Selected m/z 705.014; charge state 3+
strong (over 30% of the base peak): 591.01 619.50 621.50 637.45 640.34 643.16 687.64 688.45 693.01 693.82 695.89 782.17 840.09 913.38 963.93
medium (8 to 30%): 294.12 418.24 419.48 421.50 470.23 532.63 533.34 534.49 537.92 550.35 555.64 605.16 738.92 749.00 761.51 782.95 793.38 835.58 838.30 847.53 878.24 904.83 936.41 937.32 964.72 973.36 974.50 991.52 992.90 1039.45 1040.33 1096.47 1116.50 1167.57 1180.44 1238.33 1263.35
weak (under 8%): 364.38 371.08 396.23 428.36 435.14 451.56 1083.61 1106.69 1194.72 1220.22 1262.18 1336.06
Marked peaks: 421.50 y3, 534.49 y4, 621.50 y5, 835.58 y7, 936.41 y8, 1083.61 y9, 591.01 y10(2+), 738.92 y13(2+), 840.09 y15(2+), 913.38 y16(2+), 963.93 y17(2+), 643.16 y17(3+), 435.14 b4, 550.35 b5, 637.45 b6, 688.45 b13-18(2+), 838.30 b16-18(2+), 418.24 y7(2+) or b4-17
Peptide: SVTM[Oxidation]DSAPKPFTDVSIVM[Oxidation]R, near certain, 99%
Modified residues: oxidation on M4 and oxidation on M18 | Elemental formula: C90H149N23O31S2 | Theoretical neutral mass: 2112.0231 Da | Bonds covered: 12 of 18 | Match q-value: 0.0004 | Protein: Intermembrane lipid transfer protein VPS13A (VPS13A, Q96RL7) | Observed mass: 2112.020 Da

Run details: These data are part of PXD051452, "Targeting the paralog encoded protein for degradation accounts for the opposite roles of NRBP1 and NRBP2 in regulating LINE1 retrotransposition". The biological source of the sample is Homo sapiens. Experimental condition: strain: MCF-7; material: cells; extract: immunoprecipitate, in-gel trypsin digest. Proteolysis was carried out with trypsin. Fragment masses are of low resolution, good to about 0.5 m/z.